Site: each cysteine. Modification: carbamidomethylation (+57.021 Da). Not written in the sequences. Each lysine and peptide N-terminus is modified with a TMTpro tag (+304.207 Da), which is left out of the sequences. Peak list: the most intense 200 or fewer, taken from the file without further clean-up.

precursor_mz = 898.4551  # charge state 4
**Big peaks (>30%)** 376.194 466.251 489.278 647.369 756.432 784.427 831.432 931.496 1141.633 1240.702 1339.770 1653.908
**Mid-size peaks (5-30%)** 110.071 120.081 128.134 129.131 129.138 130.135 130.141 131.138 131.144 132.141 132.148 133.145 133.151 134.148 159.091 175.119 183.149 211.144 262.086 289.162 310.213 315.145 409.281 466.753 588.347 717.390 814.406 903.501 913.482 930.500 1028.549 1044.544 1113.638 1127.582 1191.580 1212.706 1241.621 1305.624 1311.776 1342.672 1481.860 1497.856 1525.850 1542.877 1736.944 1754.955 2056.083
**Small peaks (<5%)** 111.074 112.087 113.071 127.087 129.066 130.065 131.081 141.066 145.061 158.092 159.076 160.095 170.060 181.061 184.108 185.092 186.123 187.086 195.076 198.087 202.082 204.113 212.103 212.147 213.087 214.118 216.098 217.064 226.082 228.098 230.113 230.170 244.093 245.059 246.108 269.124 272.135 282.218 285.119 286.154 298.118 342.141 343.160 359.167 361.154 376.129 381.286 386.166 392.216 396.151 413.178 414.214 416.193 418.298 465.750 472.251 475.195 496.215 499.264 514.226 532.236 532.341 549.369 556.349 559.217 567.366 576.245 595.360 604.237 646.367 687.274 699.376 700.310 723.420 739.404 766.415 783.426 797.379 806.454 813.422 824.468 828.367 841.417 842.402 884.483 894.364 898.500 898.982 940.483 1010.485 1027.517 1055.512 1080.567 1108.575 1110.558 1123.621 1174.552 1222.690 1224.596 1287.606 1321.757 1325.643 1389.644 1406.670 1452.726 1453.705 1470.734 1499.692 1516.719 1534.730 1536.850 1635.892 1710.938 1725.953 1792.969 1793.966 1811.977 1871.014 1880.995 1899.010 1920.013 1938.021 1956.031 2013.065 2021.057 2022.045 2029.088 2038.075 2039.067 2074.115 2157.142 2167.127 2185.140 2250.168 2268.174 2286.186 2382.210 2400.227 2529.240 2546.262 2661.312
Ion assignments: 110.07 imm H, 111.07 imm H 13C, 112.09 imm R-NH3, 120.08 imm F, 128.13 tag reporter, 129.13 tag reporter, 129.14 tag reporter, 130.14 tag reporter, 130.14 tag reporter, 131.08 internal TG-CO, 131.14 tag reporter, 131.14 tag reporter, 132.14 tag reporter, 132.15 tag reporter, 133.15 tag reporter, 133.15 tag reporter, 134.15 tag reporter, 141.07 internal TG-H2O, 145.06 internal GS, 158.09 y_1-NH3, 159.08 internal TG, 159.09 imm W, 160.10 imm W 13C, 175.12 y_1, 183.15 internal PL-CO, 186.12 internal NV-CO, 198.09 internal TN-H2O, 202.08 internal SN, 211.14 internal PL, 212.10 internal QT-H2O, 212.15 internal PL 13C, 214.12 internal NV, 216.10 internal TN, 226.08 internal NE-H2O, 228.10 internal TGS-H2O, 230.11 internal QT, 244.09 internal NE, 246.11 internal TGS, 262.09 internal NM(ox), 272.14 y_2-NH3, 286.15 internal VW, 289.16 y_2, 310.21 internal PLV, 315.15 internal WQ, 343.16 internal VNE, 359.17 y_3-NH3, 361.15 internal M(ox)NV, 376.13 internal NM(ox)N, 376.19 y_3, 409.28 internal PLVV, 414.21 internal VWQ, 416.19 internal WQT, 418.30 b_1, 465.75 y_8++, 466.25 b_5++, 466.75 b_5++ 13C, 472.25 y_4-NH3, 475.20 internal NM(ox)NV, 489.28 y_4, 532.34 b_2, 588.35 y_5, 595.36 internal PLVVW, 647.37 b_3, 699.38 y_6-H2O, 717.39 y_6, 723.42 internal PLVVWQ, 756.43 a_4, 766.42 b_4-H2O, 784.43 b_4, 813.42 y_7-H2O, 814.41 y_7-NH3, 831.43 y_7, 903.50 a_5, 913.48 b_5-H2O, 930.50 y_8, 931.50 b_5, 1027.52 y_9-NH3, 1028.55 b_6, 1044.54 y_9, 1113.64 a_7, 1123.62 b_7-H2O, 1127.58 y_10-CH4SO, 1141.63 b_7, 1174.55 y_10-NH3, 1191.58 y_10, 1212.71 a_8, 1222.69 b_8-H2O, 1240.70 b_8, 1241.62 y_11-CH4SO, 1287.61 y_11-H2O, 1305.62 y_11, 1311.78 a_9, 1321.76 b_9-H2O, 1339.77 b_9, 1342.67 y_12-CH4SO, 1389.64 y_12-NH3, 1406.67 y_12, 1470.73 y_13-CH4SO, 1497.86 a_10, 1516.72 y_13-H2O, 1525.85 b_10, 1534.73 y_13, 1635.89 b_11-H2O, 1653.91 b_11, 1736.94 b_12-H2O, 1754.96 b_12, 1793.97 b_13-H2O, 1811.98 b_13, 1871.01 a_14, 1881.00 b_14-H2O, 1899.01 b_14, 1938.02 b_15-H2O, 1956.03 b_15, 2039.07 b_16-H2O, 2157.14 a_17, 2167.13 b_17-H2O, 2185.14 b_17, 2268.17 b_18-H2O, 2286.19 b_18, 2382.21 b_19-H2O, 2400.23 b_19, 2529.24 b_20-H2O, 2661.31 b_21
Possible peptides:
- LNDHFPLVVWQTGSGTQTNM(ox)NVNEVISNR, 99%
Mods: oxidation on M20; Formula: C149[13C]7H245N43[15N]2O50S; Calculated mass: 3589.7908 Da; Intensity explained: 90%; Backbone bonds with an ion: 28 of 28; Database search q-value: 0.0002; Source protein: Fumarate hydratase, mitochondrial (Fh, P14408); Residues: 129-157; Precursor neutral mass: 3589.791 Da; Order not fixed by the main ion series: none

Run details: The sample is from Rattus norvegicus. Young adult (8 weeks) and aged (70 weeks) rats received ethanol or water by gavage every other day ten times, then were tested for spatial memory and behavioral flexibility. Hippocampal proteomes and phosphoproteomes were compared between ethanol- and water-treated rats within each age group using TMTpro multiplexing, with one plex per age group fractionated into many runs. Experimental condition: material: hippocampus; time: aged (70 weeks old at start); tmt mix: ethanol gavage and water gavage rats; fraction: 10. Proteins were digested with trypsin. Measured on Q Exactive HF.